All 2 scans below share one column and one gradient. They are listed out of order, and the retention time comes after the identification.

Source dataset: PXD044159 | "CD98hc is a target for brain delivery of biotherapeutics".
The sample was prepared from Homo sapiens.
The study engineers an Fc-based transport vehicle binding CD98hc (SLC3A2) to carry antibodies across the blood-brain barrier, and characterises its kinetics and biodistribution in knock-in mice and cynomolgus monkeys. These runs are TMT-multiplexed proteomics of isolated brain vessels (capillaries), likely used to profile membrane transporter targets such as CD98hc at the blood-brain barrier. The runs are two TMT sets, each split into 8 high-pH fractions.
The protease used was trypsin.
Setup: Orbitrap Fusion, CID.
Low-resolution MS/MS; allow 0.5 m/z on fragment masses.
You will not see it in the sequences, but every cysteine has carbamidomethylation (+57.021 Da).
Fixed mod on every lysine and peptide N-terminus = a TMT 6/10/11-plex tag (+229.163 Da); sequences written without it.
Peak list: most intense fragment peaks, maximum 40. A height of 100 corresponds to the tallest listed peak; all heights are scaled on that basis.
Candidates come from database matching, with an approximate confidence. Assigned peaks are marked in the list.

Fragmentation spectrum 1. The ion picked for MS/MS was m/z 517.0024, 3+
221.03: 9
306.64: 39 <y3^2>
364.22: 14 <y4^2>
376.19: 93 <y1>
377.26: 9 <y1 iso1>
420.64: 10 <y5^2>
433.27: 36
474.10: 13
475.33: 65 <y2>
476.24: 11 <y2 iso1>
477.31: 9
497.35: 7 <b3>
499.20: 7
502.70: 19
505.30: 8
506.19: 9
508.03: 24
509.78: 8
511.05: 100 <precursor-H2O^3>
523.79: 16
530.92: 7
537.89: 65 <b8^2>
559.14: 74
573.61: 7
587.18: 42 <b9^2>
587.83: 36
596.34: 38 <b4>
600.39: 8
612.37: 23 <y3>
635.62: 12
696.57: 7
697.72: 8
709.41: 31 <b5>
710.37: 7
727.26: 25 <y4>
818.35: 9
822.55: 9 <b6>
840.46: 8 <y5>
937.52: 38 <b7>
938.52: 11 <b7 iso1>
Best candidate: GPLVILDHVK
How sure: confident, 99%
RT: 114.9 min

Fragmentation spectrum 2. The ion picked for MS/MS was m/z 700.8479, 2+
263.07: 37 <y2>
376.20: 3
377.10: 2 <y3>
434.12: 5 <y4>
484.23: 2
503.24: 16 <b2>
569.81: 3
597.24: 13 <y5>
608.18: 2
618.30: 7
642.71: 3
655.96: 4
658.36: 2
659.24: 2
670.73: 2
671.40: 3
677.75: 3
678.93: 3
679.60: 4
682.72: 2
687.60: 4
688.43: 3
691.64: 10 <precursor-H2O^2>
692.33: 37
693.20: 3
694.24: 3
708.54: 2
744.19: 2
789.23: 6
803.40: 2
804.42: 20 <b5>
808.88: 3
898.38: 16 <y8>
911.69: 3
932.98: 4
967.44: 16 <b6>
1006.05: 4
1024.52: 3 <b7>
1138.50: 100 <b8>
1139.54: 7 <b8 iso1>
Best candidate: CLPGFYGNPF
How sure: confident, 99%
RT: 167.0 min